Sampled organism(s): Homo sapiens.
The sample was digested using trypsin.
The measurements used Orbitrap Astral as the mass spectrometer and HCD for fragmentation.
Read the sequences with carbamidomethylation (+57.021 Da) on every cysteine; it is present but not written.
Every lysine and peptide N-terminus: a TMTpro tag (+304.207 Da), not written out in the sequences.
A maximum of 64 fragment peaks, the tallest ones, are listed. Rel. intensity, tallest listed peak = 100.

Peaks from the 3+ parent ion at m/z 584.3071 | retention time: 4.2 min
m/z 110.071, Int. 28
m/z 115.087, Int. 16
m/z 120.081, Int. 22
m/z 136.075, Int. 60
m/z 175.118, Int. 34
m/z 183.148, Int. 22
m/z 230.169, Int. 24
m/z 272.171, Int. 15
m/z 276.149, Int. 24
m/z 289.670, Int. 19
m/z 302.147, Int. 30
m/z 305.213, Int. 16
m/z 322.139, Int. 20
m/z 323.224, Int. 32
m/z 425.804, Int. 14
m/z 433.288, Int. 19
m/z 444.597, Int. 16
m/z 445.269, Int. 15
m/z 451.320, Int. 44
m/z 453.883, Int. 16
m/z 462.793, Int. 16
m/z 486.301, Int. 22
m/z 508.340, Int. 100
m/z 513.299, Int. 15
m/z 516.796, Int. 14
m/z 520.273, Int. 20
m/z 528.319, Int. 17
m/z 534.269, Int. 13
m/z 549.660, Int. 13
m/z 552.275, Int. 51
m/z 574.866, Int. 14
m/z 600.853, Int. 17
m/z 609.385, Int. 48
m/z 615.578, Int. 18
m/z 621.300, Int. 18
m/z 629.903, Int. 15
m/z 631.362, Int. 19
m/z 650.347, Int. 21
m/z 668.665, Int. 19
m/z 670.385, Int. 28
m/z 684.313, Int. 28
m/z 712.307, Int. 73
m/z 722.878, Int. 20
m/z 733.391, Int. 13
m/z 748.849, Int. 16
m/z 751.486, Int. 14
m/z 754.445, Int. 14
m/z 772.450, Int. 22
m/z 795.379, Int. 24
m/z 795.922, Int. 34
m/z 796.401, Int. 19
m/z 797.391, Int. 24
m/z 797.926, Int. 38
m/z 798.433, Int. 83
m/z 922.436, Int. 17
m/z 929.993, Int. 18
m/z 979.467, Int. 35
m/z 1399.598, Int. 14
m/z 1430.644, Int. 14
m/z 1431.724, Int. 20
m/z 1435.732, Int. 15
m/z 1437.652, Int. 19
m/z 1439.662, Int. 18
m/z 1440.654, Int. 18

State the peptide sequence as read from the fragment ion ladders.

The neutral mass calculated from the precursor m/z 584.3071 and charge 3+ is 1749.899 Da.

y-ion ladder, read starting at the C-terminus, from H2O plus a proton (19.018):
y1 451.320: +432.302 = K(+304.21)
y2 508.340: +57.020 = G
y3 609.385: +101.045 = T
y4 772.450: +163.065 = Y
What is left from the last y ion to MH+: 978.46 = an open gap

Reading the b ions from the N-terminus, with a proton (1.007) as the start:
b2 552.275: +551.268 = a gap consistent with C(+57.02) + S, after taking off the terminal +304.21
b3 712.307: +160.032 = C(+57.02)
b5 922.436: +210.129 = a gap consistent with L/I + P
b6 979.467: +57.031 = G

These steps get as far as (551.268 Da)C(210.129 Da)GYTGK, leaving the gaps open.

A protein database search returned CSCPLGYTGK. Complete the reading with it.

551.268: (+304.21)-C(+57.02)S, 551.270 by calculation
210.129: PL, 210.137 by calculation
Calculated mass 1749.904 Da; observed 1749.899 Da.

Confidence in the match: secure
Peak assignments:
451.320	y1 +K
508.340	y2 +G
609.385	y3 +T
772.450	y4 +Y
552.275	b2 +CS
712.307	b3 +C
922.436	b5 +PL
979.467	b6 +G
754.445	y4-H2O
534.269	b2-H2O
684.313	a3
322.139	GYT internal
136.075	Imm-Y
305.213	intact tag